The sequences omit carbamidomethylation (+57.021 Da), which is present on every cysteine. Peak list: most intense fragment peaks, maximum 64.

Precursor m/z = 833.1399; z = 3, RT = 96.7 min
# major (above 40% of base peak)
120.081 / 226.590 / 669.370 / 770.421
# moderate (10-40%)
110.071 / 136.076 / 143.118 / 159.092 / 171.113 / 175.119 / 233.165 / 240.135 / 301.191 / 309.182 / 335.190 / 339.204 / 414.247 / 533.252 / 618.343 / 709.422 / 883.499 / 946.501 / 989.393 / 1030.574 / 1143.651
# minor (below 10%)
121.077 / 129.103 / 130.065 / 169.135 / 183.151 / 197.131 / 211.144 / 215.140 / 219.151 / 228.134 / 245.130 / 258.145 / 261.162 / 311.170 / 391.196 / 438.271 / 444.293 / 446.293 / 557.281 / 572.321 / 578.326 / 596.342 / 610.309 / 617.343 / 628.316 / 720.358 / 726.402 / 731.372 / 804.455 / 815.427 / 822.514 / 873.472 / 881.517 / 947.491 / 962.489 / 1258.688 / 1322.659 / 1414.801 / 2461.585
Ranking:
- GISMSVAPLGAVSAILFITPSAPAAR (strong, 90%)
Theoretical neutral mass: 2496.3774 Da
Intensity explained: 58%
Backbone bonds with an ion: 11 of 25
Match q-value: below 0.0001
Neutral mass: 2496.398 Da
Order not shown by the fragments: G1-I2, M4-V12, S13-I15, S21-A22, P23-A25
What each peak is: 175.119 [y1+], 414.247 [y4+], 572.321 [y6+], 669.370 [y7+], 335.190 [y7++], 770.421 [y8+], 883.499 [y9+], 1030.574 [y10+], 1143.651 [y11+], 1414.801 [y14+], 171.113 [b2+], 258.145 [b3+], 240.135 [b3-H2O+], 557.281 [b6-H2O+], 628.316 [b7-H2O+], 143.118 [a2+], 183.151 [int(PL-CO)], 197.131 [int(IT-H2O)], 211.144 [int(PL)], 215.140 [int(IT)], 228.134 [int(GAV)], 233.165 [int(LF-CO)], 261.162 [int(LF)], 311.170 [int(APAA)], 339.204 [int(APLG)], 438.271 [int(PLGAV)], 120.081 [immonium F]

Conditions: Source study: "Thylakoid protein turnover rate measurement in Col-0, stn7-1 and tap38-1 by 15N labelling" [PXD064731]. The sample comes from Arabidopsis thaliana. Sample conditions: strain: Col-0; genotype: wild type; treatment: 15N metabolic labelling. The proteins were cleaved with trypsin. Spectra were recorded on Orbitrap Exploris 240 using HCD fragmentation.